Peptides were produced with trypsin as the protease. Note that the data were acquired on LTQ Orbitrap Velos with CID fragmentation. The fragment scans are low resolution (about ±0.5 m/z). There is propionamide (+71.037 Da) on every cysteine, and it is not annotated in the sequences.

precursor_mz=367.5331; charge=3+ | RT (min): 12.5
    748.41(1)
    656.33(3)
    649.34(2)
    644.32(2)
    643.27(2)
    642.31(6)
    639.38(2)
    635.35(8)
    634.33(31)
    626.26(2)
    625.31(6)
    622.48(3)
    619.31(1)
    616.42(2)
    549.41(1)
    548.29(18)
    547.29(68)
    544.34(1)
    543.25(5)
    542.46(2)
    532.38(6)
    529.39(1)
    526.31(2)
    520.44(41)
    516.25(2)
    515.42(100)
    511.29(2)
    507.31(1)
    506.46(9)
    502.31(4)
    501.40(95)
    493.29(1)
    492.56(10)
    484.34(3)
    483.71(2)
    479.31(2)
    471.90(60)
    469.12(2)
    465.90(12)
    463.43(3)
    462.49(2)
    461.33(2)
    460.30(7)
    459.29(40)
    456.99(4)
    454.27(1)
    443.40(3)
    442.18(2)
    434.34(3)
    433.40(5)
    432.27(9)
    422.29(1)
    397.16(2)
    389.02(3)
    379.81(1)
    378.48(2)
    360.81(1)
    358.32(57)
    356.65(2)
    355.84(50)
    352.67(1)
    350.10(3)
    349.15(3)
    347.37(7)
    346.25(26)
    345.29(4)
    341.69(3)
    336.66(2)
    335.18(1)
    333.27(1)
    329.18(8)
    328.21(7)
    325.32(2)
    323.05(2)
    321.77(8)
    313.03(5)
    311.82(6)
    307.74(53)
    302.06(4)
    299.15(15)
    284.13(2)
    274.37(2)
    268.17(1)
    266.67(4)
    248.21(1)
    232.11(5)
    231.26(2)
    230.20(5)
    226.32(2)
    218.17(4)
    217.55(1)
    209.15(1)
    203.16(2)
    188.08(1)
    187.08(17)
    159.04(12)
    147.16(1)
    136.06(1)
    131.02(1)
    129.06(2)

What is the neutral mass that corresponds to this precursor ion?
Applying (m/z − 1.00728) × 3 yields 1099.577 Da.

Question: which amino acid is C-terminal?
K (lysine).

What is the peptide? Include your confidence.
VAHNGYLQAK
Certainty: 99%

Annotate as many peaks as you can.
218.17 (y2), 346.25 (y3), 459.29 (y4), 622.48 (y5), 311.82 (y5^2+), 465.90 (y8^2+), 501.40 (y9^2+), 479.31 (b5), 642.31 (b6), 329.18 (y3-17), 460.30 (y4 13C), 643.27 (b6 13C)

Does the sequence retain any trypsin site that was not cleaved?
No missed cleavages.